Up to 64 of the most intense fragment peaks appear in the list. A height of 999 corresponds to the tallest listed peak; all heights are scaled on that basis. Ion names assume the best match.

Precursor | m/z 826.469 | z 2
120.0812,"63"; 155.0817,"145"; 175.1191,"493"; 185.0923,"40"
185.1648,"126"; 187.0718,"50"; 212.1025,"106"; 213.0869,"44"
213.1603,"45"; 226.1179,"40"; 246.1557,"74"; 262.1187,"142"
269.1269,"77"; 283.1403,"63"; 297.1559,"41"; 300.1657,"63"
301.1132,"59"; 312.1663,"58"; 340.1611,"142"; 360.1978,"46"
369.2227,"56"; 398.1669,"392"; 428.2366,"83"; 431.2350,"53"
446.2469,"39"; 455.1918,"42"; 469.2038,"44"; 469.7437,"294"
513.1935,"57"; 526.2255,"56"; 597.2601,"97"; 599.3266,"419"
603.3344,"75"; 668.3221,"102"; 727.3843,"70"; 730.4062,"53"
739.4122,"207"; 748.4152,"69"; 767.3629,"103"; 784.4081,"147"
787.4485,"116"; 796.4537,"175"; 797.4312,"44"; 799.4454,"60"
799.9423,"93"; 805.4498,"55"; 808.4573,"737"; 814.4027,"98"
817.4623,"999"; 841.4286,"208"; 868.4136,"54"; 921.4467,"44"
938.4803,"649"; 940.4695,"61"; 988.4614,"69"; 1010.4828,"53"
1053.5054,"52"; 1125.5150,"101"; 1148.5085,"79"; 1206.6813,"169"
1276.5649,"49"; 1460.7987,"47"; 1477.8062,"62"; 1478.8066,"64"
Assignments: 175.1191 y1, 446.2469 y3, 1206.6813 b11, 1477.8062 b13, 739.4122 b13++, 428.2366 y3-H2O, 1460.7987 b13-NH3, 730.4062 b13-H2O++, 817.4623 p-H2O++, 1478.8066 b13 M+1
Sequence: EQLAALRPVLDRDR
P(correct): 0.30
Other candidates: something unlisted, probability 0.70

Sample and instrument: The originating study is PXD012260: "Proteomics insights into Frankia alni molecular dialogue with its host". Derived from Frankia alni ACN14a. Conditions of this sample: strain: ACN14a. Proteins were subjected to digestion with trypsin. Instrument = Q Exactive.